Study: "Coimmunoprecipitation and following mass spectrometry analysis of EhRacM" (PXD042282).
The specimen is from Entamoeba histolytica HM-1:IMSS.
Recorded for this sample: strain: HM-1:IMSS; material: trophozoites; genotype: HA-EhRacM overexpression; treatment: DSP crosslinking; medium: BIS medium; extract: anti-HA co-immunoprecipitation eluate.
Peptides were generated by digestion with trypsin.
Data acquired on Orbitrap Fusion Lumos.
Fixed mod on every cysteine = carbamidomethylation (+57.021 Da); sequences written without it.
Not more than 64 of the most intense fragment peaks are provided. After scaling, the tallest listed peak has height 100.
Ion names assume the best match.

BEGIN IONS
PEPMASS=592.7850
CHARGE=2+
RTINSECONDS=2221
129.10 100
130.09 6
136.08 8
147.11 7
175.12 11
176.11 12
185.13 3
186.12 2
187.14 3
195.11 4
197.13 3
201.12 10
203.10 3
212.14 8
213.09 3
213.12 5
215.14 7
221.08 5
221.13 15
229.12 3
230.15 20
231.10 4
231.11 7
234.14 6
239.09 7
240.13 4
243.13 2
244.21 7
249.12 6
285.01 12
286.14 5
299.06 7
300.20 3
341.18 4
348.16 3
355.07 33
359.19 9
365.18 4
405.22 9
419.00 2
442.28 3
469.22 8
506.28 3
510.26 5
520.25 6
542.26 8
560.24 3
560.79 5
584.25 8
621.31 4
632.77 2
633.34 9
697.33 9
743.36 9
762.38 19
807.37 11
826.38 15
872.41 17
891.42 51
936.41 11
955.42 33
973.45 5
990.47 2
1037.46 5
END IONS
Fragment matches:
175.12: y(1)
212.14: b(2)-H2O
213.12: b(2)-NH3
230.15: b(2)
341.18: b(3)-H2O
359.19: b(3)
405.22: y(3)-CH4SO
469.22: y(3)
510.26: y(8)-CH4SO++
520.25: y(4)-CH4SO
542.26: y(8)++
560.79: p-CH4SO++
584.25: y(4)
633.34: y(5)-CH4SO
697.33: y(5)
762.38: y(6)-CH4SO
826.38: y(6)
891.42: y(7)-CH4SO
955.42: y(7)
Putative IDs:
1. TKEEIDFM[Oxidation]R (confidence 99%)
Formula: C50H81N13O18S; Monoisotopic mass: 1183.5543 Da; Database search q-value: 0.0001; Source protein: Xaa-Pro dipeptidase (EHI_010070, C4M0S1)